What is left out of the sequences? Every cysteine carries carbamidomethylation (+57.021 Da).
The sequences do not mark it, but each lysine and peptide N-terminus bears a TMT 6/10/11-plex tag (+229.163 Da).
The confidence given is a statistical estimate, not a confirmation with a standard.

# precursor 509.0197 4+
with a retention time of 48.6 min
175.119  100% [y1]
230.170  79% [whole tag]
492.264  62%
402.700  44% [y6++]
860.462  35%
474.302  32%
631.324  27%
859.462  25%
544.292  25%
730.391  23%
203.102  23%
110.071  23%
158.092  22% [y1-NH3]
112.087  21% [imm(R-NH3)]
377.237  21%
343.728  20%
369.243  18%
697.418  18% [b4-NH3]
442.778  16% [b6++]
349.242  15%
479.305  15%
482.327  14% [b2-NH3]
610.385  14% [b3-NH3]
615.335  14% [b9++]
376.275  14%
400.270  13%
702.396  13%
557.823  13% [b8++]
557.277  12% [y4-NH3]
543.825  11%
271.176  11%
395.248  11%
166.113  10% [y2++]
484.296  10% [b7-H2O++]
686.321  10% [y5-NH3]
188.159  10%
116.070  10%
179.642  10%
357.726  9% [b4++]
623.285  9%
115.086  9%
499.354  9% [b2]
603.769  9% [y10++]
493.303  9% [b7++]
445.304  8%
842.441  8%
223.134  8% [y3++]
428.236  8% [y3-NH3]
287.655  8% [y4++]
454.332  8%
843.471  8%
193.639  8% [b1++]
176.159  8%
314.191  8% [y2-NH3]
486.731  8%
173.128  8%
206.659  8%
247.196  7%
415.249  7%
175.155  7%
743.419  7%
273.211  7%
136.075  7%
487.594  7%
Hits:
* RLQSIGTEN[Deamidated]TEENRR | almost certain
Modifications: deamidation on N9; Chemical formula: C79[13C]4H142N27[15N]O31; Calculated monoisotopic mass: 2032.0500 Da; Precursor mass error: -0.2 ppm; Intensity explained: 44%; Species: Homo sapiens; Residues whose order the peaks leave open: Q3-S4, T10-E11

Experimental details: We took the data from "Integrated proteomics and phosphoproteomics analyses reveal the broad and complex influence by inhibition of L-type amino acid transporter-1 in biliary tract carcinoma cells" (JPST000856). Species: Homo sapiens. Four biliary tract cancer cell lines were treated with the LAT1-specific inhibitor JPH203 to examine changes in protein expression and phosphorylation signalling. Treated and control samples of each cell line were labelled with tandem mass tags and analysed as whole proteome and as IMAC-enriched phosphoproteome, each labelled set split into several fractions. Sample conditions: strain: KKU-213; material: biliary tract cancer cells; extract: whole proteome. enzyme=trypsin. Measurements were performed with Q Exactive as the instrument.